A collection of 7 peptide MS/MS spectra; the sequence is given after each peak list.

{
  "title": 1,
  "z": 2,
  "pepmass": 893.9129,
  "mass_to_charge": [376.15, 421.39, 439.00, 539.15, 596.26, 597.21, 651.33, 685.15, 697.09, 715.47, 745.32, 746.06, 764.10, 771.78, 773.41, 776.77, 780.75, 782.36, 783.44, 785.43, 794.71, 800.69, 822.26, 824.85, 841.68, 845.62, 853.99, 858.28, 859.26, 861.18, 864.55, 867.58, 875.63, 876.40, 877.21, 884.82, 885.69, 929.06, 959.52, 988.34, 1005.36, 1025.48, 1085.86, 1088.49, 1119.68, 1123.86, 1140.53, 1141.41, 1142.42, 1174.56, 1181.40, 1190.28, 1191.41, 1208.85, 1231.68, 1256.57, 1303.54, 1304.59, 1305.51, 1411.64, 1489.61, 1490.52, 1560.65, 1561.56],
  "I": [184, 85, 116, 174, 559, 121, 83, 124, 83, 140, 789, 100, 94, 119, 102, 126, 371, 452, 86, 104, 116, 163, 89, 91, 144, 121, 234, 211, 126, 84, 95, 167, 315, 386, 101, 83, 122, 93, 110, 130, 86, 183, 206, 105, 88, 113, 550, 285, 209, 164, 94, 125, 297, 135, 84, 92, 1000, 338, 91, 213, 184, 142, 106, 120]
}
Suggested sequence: LIAWYDNEWGYSNR, 0.99
Modifications: none | Molecular formula: C83H111N21O24 | Precursor error: +0.1 ppm | Residues the ladder does not order: S12-R14
Ion assignments:
| m/z | ion |
|---|---|
| 376.15 | y3+ |
| 539.15 | y4+ |
| 596.26 | y5+ |
| 597.21 | y5+ isotope |
| 745.32 | y11++ |
| 780.75 | y12++ |
| 782.36 | y6+ |
| 783.44 | y6+ isotope |
| 876.40 | b7+ |
| 877.21 | b7+ isotope |
| 884.82 | prec-H2O++ |
| 988.34 | b8-NH3+ |
| 1005.36 | b8+ |
| 1025.48 | y8+ |
| 1140.53 | y9+ |
| 1141.41 | y9+ isotope |
| 1174.56 | b9-NH3+ |
| 1191.41 | b9+ |
| 1303.54 | y10+ |
| 1304.59 | y10+ isotope |
| 1411.64 | b11+ |
| 1489.61 | y11+ |
| 1490.52 | y11+ isotope |
| 1560.65 | y12+ |
| 1561.56 | y12+ isotope |

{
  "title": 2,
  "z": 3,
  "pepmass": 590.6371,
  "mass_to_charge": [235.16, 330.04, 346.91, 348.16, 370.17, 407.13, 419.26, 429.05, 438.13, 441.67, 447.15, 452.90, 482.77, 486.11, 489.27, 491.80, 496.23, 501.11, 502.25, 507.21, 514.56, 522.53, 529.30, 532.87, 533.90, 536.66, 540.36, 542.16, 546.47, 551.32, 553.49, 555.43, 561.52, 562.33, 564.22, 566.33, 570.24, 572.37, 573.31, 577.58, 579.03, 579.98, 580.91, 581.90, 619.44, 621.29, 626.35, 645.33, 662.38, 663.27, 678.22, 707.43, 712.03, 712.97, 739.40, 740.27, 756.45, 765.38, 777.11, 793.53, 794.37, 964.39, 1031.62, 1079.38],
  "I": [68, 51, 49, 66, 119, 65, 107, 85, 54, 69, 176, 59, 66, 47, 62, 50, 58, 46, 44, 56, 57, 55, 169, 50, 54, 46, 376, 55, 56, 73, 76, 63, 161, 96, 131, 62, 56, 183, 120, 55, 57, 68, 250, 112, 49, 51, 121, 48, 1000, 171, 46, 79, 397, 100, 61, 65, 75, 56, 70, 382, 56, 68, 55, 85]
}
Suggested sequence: SPYVFPPAGDISNHLR, 0.90
Modifications: none | Molecular formula: C81H120N22O23 | Precursor error: -0.1 ppm | Residues the ladder does not order: F5-P6, A8-D10, S12-R16
Ion assignments:
| m/z | ion |
|---|---|
| 330.04 | b3-H2O+ |
| 348.16 | b3+ |
| 370.17 | y6++ |
| 419.26 | a4+ |
| 429.05 | b4-H2O+ |
| 447.15 | b4+ |
| 491.80 | y9++ |
| 529.30 | y14+++ |
| 540.36 | y10++ |
| 561.52 | y15+++ |
| 564.22 | b11-H2O++ or b11-NH3++ |
| 626.35 | y5+ |
| 662.38 | y12++ |
| 712.03 | y13++ |
| 739.40 | y6+ |
| 793.53 | y14++ |
| 1031.62 | b10+ |
| 1079.38 | y10+ |

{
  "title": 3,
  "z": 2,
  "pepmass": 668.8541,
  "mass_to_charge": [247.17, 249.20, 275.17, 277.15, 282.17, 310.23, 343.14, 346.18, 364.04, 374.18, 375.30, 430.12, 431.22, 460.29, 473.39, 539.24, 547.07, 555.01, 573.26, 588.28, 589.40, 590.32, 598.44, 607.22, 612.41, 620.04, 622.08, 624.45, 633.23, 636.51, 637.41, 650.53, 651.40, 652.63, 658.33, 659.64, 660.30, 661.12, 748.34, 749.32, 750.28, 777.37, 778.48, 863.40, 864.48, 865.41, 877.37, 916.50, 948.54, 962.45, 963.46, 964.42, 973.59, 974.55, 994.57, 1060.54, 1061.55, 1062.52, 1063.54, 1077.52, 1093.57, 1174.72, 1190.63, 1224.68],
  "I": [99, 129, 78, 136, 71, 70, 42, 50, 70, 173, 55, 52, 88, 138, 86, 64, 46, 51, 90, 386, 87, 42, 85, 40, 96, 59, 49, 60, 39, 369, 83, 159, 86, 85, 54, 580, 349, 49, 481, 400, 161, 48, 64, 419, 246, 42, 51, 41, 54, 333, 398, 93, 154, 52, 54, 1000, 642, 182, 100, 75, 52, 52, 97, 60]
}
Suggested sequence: IYSGDEVIAEIK, 0.99
Modifications: none | Molecular formula: C60H97N13O21 | Precursor error: +1.1 ppm | Residues the ladder does not order: D5-V7
Ion assignments:
| m/z | ion |
|---|---|
| 249.20 | a2+ |
| 277.15 | b2+ |
| 346.18 | b3-H2O+ |
| 460.29 | y4+ |
| 573.26 | y5+ |
| 612.41 | y11++ |
| 659.64 | prec-H2O++ |
| 877.37 | b8+ |
| 916.50 | y8+ |
| 948.54 | b9+ |
| 973.59 | y9+ |
| 974.55 | y9+ isotope |
| 1060.54 | y10+ |
| 1061.55 | y10+ isotope |
| 1077.52 | b10+ |
| 1190.63 | b11+ |

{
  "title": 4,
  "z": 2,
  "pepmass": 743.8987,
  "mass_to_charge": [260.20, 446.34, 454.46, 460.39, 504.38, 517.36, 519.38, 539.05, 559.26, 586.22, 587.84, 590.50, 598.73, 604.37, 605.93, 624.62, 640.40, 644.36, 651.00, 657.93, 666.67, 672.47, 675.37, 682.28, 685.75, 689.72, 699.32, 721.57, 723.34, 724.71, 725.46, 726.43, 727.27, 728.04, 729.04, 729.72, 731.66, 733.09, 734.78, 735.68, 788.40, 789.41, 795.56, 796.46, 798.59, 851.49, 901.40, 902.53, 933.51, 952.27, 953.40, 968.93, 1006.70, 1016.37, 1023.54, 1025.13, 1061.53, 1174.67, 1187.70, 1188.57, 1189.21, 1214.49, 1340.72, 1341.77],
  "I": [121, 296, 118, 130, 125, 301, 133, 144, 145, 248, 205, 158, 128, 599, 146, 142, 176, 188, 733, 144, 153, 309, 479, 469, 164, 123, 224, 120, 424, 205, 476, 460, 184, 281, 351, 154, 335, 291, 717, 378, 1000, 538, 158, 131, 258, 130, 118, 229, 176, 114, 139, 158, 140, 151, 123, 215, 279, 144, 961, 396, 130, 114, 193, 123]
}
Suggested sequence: DAIGNDIIASAWLK, 0.99
Modifications: none | Molecular formula: C67H107N17O21 | Precursor error: +0.1 ppm | Residues the ladder does not order: D1-A2, G4-D6
Ion assignments:
| m/z | ion |
|---|---|
| 260.20 | y2+ |
| 446.34 | y3+ |
| 517.36 | y4+ |
| 586.22 | b6+ |
| 604.37 | y5+ |
| 651.00 | y12++ |
| 675.37 | y6+ |
| 682.28 | b7-NH3+ |
| 699.32 | b7+ |
| 734.78 | prec-H2O++ |
| 788.40 | y7+ |
| 789.41 | y7+ isotope |
| 953.40 | b10-NH3+ |
| 1023.54 | b11-H2O+ |
| 1187.70 | y11+ |
| 1188.57 | y11+ isotope |
| 1340.72 | b13+ |
| 1341.77 | b13+ isotope |

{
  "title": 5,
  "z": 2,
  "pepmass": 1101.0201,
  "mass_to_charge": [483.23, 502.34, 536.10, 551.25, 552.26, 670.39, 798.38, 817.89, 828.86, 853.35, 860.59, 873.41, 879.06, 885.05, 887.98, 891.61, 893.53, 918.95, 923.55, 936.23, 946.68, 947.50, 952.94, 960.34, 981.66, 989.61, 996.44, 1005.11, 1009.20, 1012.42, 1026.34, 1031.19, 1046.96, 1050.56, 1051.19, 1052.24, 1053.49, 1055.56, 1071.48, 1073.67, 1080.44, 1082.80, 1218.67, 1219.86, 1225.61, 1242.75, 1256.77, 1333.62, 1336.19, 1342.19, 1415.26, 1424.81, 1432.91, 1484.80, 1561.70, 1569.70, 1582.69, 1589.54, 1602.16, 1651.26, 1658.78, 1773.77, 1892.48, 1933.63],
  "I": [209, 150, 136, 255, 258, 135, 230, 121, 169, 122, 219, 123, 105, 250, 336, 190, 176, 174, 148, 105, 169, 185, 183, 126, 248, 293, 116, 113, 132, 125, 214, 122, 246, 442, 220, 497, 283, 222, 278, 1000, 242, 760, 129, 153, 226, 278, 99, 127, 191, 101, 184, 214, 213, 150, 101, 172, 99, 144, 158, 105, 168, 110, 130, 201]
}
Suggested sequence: AVEEGGSSFNNLQAFVSWMK, 0.90
Modifications: none | Molecular formula: C98H145N25O31S | Precursor error: -0.1 ppm | Residues the ladder does not order: A1-G6, F9-L12, A14-V16, S17-K20
Ion assignments:
| m/z | ion |
|---|---|
| 551.25 | y4+ |
| 960.34 | b10-H2O+ |
| 996.44 | y8+ |
| 1333.62 | b13+ |
| 1484.80 | y12+ |
| 1658.78 | y14+ |

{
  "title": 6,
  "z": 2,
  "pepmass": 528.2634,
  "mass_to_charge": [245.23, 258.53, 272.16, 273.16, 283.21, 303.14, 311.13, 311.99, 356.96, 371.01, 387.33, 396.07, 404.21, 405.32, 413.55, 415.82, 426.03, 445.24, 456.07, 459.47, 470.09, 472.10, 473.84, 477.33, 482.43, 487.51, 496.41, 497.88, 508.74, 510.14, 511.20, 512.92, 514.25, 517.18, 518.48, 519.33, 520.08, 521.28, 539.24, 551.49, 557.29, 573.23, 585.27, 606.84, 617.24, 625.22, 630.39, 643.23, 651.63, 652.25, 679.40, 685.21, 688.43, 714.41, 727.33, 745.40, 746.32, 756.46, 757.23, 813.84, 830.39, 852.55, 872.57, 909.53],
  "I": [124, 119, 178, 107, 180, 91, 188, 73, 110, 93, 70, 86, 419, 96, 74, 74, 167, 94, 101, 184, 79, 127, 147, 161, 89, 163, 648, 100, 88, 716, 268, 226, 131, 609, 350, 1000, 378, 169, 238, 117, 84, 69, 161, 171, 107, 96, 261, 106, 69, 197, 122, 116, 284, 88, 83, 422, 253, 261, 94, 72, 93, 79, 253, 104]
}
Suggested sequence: M(+15.99)YDLLTQR, 0.99
Modifications: oxidation on M1 | Molecular formula: C45H74N12O15S | Precursor error: +0.5 ppm | Residues the ladder does not order: M1-Y2, Q7-R8
Ion assignments:
| m/z | ion |
|---|---|
| 303.14 | y2+ |
| 311.13 | b2+ |
| 387.33 | y3-NH3+ |
| 404.21 | y3+ |
| 405.32 | y3+ isotope |
| 426.03 | b3+ |
| 517.18 | y4+ |
| 519.33 | prec-H2O++ |
| 539.24 | b4+ |
| 630.39 | y5+ |
| 652.25 | b5+ |
| 745.40 | y6+ |
| 746.32 | y6+ isotope |

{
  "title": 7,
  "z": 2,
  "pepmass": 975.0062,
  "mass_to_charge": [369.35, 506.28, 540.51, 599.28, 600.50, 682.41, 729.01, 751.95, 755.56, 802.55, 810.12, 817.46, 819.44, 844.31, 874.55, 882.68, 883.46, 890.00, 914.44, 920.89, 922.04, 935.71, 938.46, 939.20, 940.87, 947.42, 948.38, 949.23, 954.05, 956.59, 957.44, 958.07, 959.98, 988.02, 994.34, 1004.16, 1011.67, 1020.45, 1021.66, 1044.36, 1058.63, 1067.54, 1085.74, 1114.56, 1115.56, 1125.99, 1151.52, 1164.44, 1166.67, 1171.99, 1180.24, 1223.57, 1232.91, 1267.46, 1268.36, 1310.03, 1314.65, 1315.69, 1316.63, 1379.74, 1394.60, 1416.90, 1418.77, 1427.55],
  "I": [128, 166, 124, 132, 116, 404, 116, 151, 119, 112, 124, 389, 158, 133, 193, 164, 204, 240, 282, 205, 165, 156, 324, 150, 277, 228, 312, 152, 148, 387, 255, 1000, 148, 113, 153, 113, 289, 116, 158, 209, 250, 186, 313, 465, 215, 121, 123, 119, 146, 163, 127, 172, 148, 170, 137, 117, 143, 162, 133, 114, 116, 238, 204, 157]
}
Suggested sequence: IAYWTSIDDTTPSPLLR, 0.90
Modifications: none | Molecular formula: C89H137N21O28 | Precursor error: +1.9 ppm | Residues the ladder does not order: I1-T5, S6-I7, D8-T10, P12-R17
Ion assignments:
| m/z | ion |
|---|---|
| 506.28 | a4+ |
| 682.41 | y6+ |
| 817.46 | b7-H2O+ |
| 1114.56 | y10+ |
| 1115.56 | y10+ isotope |
| 1166.67 | b10+ |
| 1267.46 | b11+ |
| 1268.36 | b11+ isotope |
| 1314.65 | y12+ |

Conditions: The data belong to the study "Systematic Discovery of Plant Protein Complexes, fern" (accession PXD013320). Material from Ceratopteris richardii was analysed. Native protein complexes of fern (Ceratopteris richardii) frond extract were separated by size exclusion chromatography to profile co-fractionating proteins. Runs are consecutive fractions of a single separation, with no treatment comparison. Digest: trypsin. The experiment used Orbitrap Fusion as its mass spectrometer. Expect fragment mass errors of up to 0.5 m/z.